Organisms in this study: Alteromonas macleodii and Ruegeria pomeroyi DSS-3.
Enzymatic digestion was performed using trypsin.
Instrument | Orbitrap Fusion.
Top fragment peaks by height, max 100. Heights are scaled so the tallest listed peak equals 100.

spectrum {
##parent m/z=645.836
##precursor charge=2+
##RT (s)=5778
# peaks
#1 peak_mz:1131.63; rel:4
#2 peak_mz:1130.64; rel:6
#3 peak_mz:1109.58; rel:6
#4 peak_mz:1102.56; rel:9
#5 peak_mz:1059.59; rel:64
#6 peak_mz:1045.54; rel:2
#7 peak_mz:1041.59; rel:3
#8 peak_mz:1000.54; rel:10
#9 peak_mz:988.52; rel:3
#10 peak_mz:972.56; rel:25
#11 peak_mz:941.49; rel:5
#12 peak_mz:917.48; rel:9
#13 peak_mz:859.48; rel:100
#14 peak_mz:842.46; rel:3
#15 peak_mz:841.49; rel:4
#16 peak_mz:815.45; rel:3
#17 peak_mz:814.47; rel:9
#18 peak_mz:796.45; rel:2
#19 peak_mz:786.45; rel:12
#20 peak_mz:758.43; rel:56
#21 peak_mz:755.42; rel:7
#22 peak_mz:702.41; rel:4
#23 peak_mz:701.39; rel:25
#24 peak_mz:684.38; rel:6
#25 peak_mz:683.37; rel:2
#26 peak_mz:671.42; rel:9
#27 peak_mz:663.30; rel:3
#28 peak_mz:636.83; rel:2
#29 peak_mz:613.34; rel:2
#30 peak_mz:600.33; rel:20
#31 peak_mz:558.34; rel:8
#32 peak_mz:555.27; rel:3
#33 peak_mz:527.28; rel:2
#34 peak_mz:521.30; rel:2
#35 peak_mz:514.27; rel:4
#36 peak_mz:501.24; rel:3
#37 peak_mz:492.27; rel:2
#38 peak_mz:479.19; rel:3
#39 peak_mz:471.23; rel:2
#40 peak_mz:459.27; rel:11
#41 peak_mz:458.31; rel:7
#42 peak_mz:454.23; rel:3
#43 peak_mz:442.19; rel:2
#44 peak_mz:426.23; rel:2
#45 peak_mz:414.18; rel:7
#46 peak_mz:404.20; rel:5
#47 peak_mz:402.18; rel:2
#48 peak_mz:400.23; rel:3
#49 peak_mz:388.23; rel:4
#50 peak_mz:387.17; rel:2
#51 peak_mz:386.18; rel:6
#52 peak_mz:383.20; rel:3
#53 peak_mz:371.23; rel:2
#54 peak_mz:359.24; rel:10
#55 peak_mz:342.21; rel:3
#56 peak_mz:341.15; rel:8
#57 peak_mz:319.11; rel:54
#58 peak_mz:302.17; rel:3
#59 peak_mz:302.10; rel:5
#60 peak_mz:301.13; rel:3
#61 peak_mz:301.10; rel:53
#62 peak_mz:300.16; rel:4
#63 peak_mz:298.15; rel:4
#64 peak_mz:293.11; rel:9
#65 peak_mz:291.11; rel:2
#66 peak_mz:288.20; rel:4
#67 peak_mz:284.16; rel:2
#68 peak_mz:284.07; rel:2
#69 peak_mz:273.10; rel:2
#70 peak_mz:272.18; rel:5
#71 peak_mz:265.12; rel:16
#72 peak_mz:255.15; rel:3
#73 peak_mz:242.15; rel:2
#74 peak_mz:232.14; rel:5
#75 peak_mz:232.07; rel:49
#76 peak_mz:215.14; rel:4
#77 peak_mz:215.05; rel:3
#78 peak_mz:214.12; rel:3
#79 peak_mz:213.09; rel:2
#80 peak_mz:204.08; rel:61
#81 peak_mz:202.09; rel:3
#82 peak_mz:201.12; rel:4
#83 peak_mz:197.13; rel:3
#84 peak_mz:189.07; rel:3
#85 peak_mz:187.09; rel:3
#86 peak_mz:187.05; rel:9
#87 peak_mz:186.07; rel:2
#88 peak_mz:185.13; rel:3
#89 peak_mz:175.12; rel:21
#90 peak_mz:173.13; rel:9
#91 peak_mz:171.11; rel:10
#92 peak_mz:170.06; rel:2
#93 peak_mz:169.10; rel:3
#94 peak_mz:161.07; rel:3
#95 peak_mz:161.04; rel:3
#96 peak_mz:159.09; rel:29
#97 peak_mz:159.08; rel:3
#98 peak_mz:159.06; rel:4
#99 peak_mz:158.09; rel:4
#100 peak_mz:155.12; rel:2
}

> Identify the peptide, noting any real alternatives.
C(cam)ASITGGWVALR
Confidence in the match: 0.99
Competing matches: none found

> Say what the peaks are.
859.48 -> y8 | 1059.59 -> y10 | 204.08 -> a2 | 758.43 -> y7 | 319.11 -> b3 | 301.10 -> b3-18 | 232.07 -> b2 | 159.09 -> immonium W | 972.56 -> y9 | 175.12 -> y1 | 359.24 -> y3 | 171.11 -> VA internal | 173.13 -> SI-28 internal | 414.18 -> b4-18 | 458.31 -> y4 | 684.38 -> y6-17 | 201.12 -> SI internal | 288.20 -> y2 | 158.09 -> y1-17 | 215.14 -> IT internal | 301.13 -> GGW internal | 1041.59 -> y10-18 | 159.08 -> AS internal | 197.13 -> IT-18 internal | 185.13 -> AL internal | 342.21 -> y3-17 | 302.17 -> SIT internal | 521.30 -> y10-18^2 | 284.16 -> SIT-18 internal | 402.18 -> TGGW internal | 636.83 -> prec-18^2 | 291.11 -> a3
Probably mixed in: GMGGAMDLVAGVGR [z=2] - 189.07 -> b2 | 232.14 -> y2 | 388.23 -> y4 | 459.27 -> y5 | 558.34 -> y6 | 671.42 -> y7 | 786.45 -> y8 | 917.48 -> y9 | 988.52 -> y10 | 1045.54 -> y11 | 1102.56 -> y12